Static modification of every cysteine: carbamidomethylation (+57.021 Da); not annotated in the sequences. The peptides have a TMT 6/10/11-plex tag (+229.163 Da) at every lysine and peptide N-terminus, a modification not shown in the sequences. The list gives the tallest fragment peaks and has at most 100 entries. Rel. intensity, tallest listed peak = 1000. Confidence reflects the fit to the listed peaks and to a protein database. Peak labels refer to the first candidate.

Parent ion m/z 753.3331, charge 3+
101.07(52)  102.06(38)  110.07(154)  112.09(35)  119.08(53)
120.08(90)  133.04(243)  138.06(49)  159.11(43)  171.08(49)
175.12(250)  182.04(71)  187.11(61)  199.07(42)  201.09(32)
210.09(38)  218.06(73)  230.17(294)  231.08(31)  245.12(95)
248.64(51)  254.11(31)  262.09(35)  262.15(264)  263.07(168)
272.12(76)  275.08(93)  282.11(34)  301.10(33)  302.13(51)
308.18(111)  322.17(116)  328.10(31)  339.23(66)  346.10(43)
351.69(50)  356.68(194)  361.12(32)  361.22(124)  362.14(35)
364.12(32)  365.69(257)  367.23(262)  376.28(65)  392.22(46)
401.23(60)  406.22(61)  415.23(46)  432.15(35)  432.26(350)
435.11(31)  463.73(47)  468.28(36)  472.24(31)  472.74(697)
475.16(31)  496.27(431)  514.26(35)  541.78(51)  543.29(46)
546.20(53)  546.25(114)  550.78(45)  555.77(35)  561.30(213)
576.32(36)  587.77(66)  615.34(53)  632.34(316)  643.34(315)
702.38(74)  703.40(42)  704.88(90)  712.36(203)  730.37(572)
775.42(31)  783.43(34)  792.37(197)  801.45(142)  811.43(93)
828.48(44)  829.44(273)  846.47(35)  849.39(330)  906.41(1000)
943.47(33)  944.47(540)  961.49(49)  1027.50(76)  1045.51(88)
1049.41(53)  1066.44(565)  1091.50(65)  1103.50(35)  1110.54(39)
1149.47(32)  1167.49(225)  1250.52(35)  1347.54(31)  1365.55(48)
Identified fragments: 102.06 (imm E); 110.07 (imm H); 112.09 (imm R-NH3); 120.08 (imm F); 133.04 (imm C(cam)); 159.11 (int. SV-CO); 175.12 (y(1)); 187.11 (int. SV); 201.09 (int. AE); 218.06 (int. CG); 230.17 (whole tag); 245.12 (y(2)-NH3); 248.64 (b(2)²⁺); 254.11 (int. AEA-H2O); 262.09 (int. TC); 262.15 (y(2)); 263.07 (int. DM[Oxidation]); 272.12 (int. AEA); 275.08 (int. CGG); 302.13 (int. SVD); 322.17 (b(3)²⁺); 339.23 (a(1)); 346.10 (int. DM[Oxidation]T-H2O); 356.68 (b(4)-H2O²⁺); 361.12 (int. CAE); 361.22 (y(3)); 362.14 (int. VDM[Oxidation]); 364.12 (int. DM[Oxidation]T); 365.69 (b(4)²⁺); 367.23 (b(1)); 406.22 (b(5)-H2O²⁺); 415.23 (b(5)²⁺); 432.15 (int. CAEA); 432.26 (y(4)); 435.11 (int. CGGC); 463.73 (b(6)-H2O²⁺); 468.28 (a(2)); 472.74 (b(6)²⁺); 496.27 (b(2)); 543.29 (y(5)-H2O); 546.25 (b(7)²⁺); 561.30 (y(5)); 587.77 (b(8)-H2O²⁺); 615.34 (a(3)); 632.34 (y(6)); 643.34 (b(3)); 702.38 (a(4)); 712.36 (b(4)-H2O); 730.37 (b(4)); 792.37 (y(7)); 801.45 (a(5)); 811.43 (b(5)-H2O); 829.44 (b(5)); 849.39 (y(8)); 906.41 (y(9)); 944.47 (b(6)); 1027.50 (b(7)-CH4SO); 1049.41 (y(10)-NH3); 1066.44 (y(10)); 1091.50 (b(7)); 1149.47 (y(11)-H2O); 1167.49 (y(11)); 1365.55 (y(13)-CH4SO)
Interpretation: HEFSVDM[Oxidation]TCGGCAEAVSR
Posterior probability: 99%
Elemental formula: C88[13C]4H145N26[15N]O33S3
Calculated mass: 2256.9765 Da
Precursor error: +0.4 ppm
Explained intensity: 86%
Cleavages seen: 17 of 17
Protein's organism: Rattus norvegicus
Order not shown by the fragments: none

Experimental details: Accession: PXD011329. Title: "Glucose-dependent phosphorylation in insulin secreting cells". The biological source of the sample is Rattus norvegicus. Sample conditions: strain: INS-1E; material: cell lysate; medium: Krebs-Ringer bicarbonate HEPES buffer; extract: TiO2 phosphopeptide-enriched; multiplexed conditions: high glucose 16.7 mM and low glucose 2.5 mM at 5, 30 and 60 min. Proteins were cut into peptides with trypsin. Instrument | LTQ Orbitrap Elite.